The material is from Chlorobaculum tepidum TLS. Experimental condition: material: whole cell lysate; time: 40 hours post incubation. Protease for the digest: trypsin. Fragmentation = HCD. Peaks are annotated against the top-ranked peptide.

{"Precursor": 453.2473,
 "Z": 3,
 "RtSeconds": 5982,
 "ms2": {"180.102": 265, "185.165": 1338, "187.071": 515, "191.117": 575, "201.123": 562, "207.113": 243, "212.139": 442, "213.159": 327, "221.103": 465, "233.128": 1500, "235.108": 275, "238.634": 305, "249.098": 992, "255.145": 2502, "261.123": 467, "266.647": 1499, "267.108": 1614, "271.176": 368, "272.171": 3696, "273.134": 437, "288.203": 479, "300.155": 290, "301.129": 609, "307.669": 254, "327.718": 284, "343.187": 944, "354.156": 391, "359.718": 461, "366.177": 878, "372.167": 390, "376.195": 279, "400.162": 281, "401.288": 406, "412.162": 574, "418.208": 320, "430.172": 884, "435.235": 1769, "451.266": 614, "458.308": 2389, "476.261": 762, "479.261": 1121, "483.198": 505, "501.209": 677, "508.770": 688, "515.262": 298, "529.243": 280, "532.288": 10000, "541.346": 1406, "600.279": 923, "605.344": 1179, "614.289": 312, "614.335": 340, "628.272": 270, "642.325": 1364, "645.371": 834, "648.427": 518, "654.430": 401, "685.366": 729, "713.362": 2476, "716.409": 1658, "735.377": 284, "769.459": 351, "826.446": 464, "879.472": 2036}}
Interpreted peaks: 532.288 y4, 272.171 y2, 255.145 y2-NH3, 713.362 b6, 879.472 y7, 435.235 y3, 716.409 y6, 267.108 EH internal, 233.128 PY-CO internal, 266.647 y4++, 642.325 b5, 185.165 a2, 479.261 b4, 249.098 EH-H2O internal, 430.172 EHY internal, 366.177 VEH internal, 645.371 y5, 685.366 a6, 508.770 y8++, 501.209 EHYA internal, 451.266 a4, 301.129 HY internal, 412.162 EHY-H2O internal, 261.123 PY internal, 826.446 b7, 273.134 HY-CO internal, 372.167 HYA internal, 213.159 b2, 418.208 y3-NH3, 515.262 y4-NH3, 529.243 VEHY internal, 235.108 YA internal, 207.113 YA-CO internal
Candidates:
1) LVEHYALPYPR (confidence 99%)
Mods: none; Elemental formula: C65H96N16O16; Calculated mass: 1356.7190 Da; Intensity explained: 72%; Bonds covered: 8 of 10; Protein: Probable glycine dehydrogenase (decarboxylating) subunit 2 (gcvPB, Q8KAN3); Location: 367-377; Precursor neutral mass: 1356.720 Da